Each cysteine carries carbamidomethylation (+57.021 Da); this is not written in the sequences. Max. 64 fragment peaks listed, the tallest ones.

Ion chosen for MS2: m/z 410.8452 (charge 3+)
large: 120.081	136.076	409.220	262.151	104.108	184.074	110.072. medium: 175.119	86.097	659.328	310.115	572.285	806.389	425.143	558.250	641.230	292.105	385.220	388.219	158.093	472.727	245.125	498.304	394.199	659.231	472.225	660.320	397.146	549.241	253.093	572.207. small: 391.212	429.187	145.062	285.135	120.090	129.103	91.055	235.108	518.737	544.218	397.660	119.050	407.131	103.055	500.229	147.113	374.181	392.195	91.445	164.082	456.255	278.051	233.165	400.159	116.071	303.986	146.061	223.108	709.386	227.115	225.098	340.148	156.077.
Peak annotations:
| m/z | ion |
|---|---|
| 175.119 | y1 +R |
| 262.151 | y2 +S |
| 409.220 | y3 +F |
| 572.285 | y4 +Y |
| 806.389 | y6 +FS |
| 472.225 | y7²⁺ +H |
| 558.250 | y9²⁺ +GD |
| 425.143 | b4 |
| 572.207 | b5 +F |
| 158.093 | y1-NH3 |
| 245.125 | y2-NH3 |
| 391.212 | y3-H2O |
| 392.195 | y3-NH3 |
| 549.241 | y9-H2O²⁺ |
| 407.131 | b4-H2O |
| 641.230 | b6-H2O |
| 145.062 | a2 |
| 397.146 | a4 |
| 544.218 | a5 |
| 225.098 | internal-DH-CO |
| 235.108 | internal-FS |
| 253.093 | internal-DH |
| 285.135 | internal-HF |
| 310.115 | internal-GDH |
| 400.159 | internal-DHF |
| 110.072 | imm(H) |
| 120.081 | imm(F) |
| 136.076 | imm(Y) |
Call: N[Deamidated]GDHFSYFSR
Chance of being right: 99%
Other candidates: -
Formula: C55H71N15O18
Calculated mass: 1229.5102 Da
Explained intensity: 66%
Bond coverage: 8 of 9
From protein: DNA ligase 3 (LIG3, P49916)
Organism: Homo sapiens
Neutral mass: 1229.514 Da

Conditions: Organism(s): Homo sapiens. The sample: treatment: SP1 motif DNA; method: label-free; reduction/alkylation: DTT and iodoacetamide. Proteolysis: trypsin. Fragmentation: HCD.